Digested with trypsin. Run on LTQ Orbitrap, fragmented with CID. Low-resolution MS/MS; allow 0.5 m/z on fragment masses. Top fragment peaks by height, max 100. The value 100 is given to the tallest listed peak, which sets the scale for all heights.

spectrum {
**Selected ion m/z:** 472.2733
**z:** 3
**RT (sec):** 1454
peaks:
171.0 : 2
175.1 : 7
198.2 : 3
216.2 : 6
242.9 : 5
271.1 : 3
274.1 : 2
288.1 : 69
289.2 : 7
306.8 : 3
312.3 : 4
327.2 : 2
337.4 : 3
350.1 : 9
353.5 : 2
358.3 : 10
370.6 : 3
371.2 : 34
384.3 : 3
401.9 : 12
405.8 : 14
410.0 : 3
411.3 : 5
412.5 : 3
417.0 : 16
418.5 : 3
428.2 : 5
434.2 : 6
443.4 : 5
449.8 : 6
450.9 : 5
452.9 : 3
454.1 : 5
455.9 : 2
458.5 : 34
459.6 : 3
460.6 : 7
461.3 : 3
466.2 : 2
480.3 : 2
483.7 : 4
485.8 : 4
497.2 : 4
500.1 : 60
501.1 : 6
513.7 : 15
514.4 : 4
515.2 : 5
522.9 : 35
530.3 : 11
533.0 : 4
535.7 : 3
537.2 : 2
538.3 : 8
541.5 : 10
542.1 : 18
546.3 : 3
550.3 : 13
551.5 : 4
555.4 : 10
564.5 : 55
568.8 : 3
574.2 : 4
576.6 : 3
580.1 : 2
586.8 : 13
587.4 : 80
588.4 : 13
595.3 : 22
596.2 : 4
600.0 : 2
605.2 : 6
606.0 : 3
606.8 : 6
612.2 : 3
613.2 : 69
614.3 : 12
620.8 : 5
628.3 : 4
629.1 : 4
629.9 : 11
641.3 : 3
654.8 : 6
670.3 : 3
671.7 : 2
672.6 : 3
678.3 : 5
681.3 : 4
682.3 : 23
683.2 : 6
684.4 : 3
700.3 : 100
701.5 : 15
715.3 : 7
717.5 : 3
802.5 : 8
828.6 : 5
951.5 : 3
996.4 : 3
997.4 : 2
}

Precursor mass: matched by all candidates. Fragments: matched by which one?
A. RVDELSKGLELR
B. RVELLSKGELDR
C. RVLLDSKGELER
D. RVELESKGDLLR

Answer: A
Matches (b and y ions) = 22 for A, 7 for B, 10 for C and 9 for D.

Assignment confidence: 0.99
Annotation: b_6 700.3 | y_5 587.4 | y_2 288.1 | b_5 613.2 | b_4 or b_9++ 500.1 | b_10++ 564.5 | y_9++ 522.9 | y_8++ 458.5 | b_3 371.2 | b_6-H2O 682.3 | b_5-H2O 595.3 | y_3 417.0 | b_7-H2O++ 405.8 | y_5 isotope 588.4 | b_5 isotope 614.3 | y_7++ 401.9 | y_11++ 629.9 | y_4 530.3 | b_10-H2O++ 555.4 | y_6++ 358.3 | y_7 802.5 | y_6 715.3 | y_1 175.1 | b_6-H2O isotope 683.2